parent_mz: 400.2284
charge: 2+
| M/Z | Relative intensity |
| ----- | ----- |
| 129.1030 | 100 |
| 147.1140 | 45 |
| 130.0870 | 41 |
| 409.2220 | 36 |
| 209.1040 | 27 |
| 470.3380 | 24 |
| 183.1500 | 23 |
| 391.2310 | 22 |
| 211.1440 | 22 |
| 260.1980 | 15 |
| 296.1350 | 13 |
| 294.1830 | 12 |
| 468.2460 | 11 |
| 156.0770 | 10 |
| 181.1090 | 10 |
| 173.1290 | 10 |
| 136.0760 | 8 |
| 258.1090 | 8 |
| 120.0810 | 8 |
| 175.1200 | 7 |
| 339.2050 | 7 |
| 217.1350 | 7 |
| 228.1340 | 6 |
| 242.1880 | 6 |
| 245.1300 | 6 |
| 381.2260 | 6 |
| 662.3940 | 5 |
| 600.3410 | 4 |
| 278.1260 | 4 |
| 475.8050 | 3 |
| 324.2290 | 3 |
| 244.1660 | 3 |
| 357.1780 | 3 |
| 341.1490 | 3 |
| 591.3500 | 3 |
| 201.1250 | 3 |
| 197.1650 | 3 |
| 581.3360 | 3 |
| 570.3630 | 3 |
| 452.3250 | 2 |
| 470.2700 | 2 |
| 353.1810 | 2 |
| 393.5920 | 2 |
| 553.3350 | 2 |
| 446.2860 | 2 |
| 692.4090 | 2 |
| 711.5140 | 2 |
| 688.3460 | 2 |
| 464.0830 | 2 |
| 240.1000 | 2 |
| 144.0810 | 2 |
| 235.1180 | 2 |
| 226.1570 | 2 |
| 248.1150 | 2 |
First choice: HASIPFK, probability 99%
Calculated mass: 798.4388 Da | Matched intensity: 72% | From protein: Protein disulfide isomerase-like 1-3 (PDIL1-3, Q8VX13) | Species: Arabidopsis thaliana | Measured neutral mass: 798.442 Da
Peak identities: 120.0810: Imm-F | 129.1030: y1-H2O | 130.0870: y1-NH3 | 147.1140: y1 | 173.1290: int SI-CO | 181.1090: a2 | 183.1500: int IP-CO | 201.1250: int SI | 209.1040: b2 | 211.1440: int IP | 217.1350: int PF-CO | 245.1300: int PF | 278.1260: b3-H2O | 294.1830: y2 | 296.1350: b3 | 381.2260: a4 | 391.2310: y3 | 409.2220: b4 | 591.3500: y5 | 662.3940: y6

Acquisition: The biological material was derived from Arabidopsis thaliana. Digested with trypsin. Recorded on Q Exactive.